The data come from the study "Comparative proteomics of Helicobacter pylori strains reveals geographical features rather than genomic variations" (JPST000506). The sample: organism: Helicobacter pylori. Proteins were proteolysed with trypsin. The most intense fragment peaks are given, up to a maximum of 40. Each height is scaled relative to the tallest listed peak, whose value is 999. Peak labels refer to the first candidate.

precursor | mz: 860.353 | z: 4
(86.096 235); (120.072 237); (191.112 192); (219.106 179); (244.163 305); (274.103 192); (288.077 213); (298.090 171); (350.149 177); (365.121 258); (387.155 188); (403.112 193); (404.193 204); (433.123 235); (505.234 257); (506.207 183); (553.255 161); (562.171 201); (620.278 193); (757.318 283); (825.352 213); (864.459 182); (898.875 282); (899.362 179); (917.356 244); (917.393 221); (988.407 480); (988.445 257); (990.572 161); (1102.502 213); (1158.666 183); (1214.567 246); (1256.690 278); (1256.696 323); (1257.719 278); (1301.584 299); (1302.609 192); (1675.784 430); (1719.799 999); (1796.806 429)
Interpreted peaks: {"imm L/I": 86.096, "y2": 244.163, "y3": 404.193, "b4": 433.123, "b5-H2O": 562.171, "y5": 620.278, "y6": 757.318, "y14 2+": 825.352, "y15 2+": 898.875, "y7-H2O": 899.362, "y7": 917.356, "y8": 988.407, "y10": 1214.567, "y11": 1301.584}
Suggested sequence: SDDDFYELVGDDDGVFGC[+57.0215]MSLIAC[+57.0215]HDTC[+57.0215]PK
Est. probability: 0.90
Modified residues: carbamidomethylation on C18, carbamidomethylation on C24 and carbamidomethylation on C28
Matched intensity: 35%
Backbone bonds with an ion: 11 of 29
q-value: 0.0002
Protein's organism: Helicobacter pylori
Measured neutral mass: 3437.383 Da
Residues whose order the peaks leave open: S1-D4, F5-V15, G17-M19, D26-T27, P29-K30